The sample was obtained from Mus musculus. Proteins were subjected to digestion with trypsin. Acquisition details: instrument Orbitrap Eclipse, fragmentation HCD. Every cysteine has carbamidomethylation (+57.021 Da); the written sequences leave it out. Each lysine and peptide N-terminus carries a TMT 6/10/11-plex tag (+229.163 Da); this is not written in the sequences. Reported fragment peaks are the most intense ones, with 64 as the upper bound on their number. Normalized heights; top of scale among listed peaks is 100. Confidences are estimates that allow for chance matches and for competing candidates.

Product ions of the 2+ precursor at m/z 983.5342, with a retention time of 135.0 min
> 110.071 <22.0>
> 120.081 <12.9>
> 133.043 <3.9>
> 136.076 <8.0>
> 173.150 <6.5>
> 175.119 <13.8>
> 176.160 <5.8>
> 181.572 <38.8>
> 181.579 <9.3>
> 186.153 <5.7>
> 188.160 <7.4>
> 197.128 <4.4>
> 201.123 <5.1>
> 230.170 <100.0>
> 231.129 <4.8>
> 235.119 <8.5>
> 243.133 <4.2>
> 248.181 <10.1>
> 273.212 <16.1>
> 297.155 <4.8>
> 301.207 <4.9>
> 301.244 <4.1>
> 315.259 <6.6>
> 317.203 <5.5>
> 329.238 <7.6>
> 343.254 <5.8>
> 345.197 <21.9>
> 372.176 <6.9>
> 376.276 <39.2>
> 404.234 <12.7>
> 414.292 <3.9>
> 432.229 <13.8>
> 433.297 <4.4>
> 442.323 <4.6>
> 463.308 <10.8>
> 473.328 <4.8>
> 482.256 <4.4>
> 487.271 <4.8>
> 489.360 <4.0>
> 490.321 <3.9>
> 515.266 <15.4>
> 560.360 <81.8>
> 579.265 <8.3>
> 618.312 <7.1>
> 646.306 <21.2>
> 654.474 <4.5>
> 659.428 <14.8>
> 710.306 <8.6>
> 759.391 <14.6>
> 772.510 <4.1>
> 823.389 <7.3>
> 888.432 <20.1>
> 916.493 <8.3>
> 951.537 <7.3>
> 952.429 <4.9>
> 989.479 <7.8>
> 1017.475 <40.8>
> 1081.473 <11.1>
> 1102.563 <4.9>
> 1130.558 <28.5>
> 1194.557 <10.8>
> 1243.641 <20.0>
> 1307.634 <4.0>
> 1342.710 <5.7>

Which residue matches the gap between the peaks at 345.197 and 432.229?
The peaks are 87.032 apart, matching serine (S) with residue mass 87.032.

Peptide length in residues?
13 residues long.

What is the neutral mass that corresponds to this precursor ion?
A neutral mass of 1965.054 Da follows from (m/z − 1.00728) × 2.

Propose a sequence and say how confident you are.
DSM[+15.9949]MIEELLVPSK 0.95; alternatively DSMM[+15.9949]IEELLVPSK 0.05
Localization is not certain.

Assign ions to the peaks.
cleaved tag: 230.17
a(1): 317.20
b(1): 345.20
internal IEE: 372.18
y(1): 376.28
a(2): 404.23
b(2): 432.23
y(2): 463.31
b(3)-CH4SO: 515.27
y(3): 560.36
b(3): 579.27
b(4)-CH4SO: 646.31
y(4): 659.43
b(4): 710.31
b(5)-CH4SO: 759.39
y(5): 772.51
b(5): 823.39
b(6)-CH4SO: 888.43
precursor-CH4SO 2+: 951.54
b(6): 952.43
b(7)-CH4SO: 1017.48
b(7): 1081.47
b(8)-CH4SO: 1130.56
b(8): 1194.56
b(9)-CH4SO: 1243.64
b(9): 1307.63
b(10)-CH4SO: 1342.71

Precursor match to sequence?
The error is -1.5 ppm relative to the theoretical m/z of 983.5357.

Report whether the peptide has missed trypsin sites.
There are none.